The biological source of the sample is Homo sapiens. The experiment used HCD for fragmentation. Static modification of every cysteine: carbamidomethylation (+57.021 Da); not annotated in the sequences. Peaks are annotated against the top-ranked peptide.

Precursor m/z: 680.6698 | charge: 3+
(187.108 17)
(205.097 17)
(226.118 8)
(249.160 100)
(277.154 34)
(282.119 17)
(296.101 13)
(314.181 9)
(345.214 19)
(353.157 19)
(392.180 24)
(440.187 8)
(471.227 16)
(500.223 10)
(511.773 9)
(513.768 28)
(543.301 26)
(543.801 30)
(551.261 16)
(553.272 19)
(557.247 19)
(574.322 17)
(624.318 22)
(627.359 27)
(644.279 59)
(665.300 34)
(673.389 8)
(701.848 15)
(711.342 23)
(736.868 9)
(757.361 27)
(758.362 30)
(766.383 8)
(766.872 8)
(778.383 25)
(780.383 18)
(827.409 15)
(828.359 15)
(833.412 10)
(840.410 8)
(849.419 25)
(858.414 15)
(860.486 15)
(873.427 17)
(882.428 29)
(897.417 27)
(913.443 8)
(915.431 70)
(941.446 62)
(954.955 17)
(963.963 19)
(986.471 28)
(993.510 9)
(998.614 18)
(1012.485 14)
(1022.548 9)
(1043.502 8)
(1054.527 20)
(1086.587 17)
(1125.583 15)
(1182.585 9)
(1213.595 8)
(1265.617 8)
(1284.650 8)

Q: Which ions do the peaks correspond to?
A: y1 205.097; y4 500.223; y5 557.247; y6 644.279; y7 757.361; y8 858.414; y9 915.431; y10 986.471; y12 1213.595; y13 1284.650; y14++ 711.342; y17++ 882.428; y18++ 963.963; b2 277.154; b3 392.180; b7 827.409; b8 941.446; b8++ 471.227; b9 1054.527; b10 1125.583; b11 1182.585; y8-H2O 840.410; y9-H2O 897.417; y15-H2O++ 766.383; y15-NH3++ 766.872; y17-H2O++ 873.427; y18-H2O++ 954.955; b12-H2O 1265.617; a2 249.160; SGH internal 282.119; SGHA internal 353.157

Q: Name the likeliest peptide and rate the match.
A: IYDVQHANLAGTLSGHASW - 99%

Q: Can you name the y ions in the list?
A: y1, y4, y5, y6, y7, y8, y9, y10, y12, y13, y14, y17 and y18.

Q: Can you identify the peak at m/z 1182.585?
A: Peak at m/z 1182.585, assigned b11: the first 11 residues (IYDVQHANLAG), charge 1+.

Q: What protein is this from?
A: Superkiller complex protein 8 (SKIC8, Q9GZS3), residues 216 to 234.

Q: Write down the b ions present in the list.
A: b2, b3, b7, b8, b9, b10 and b11.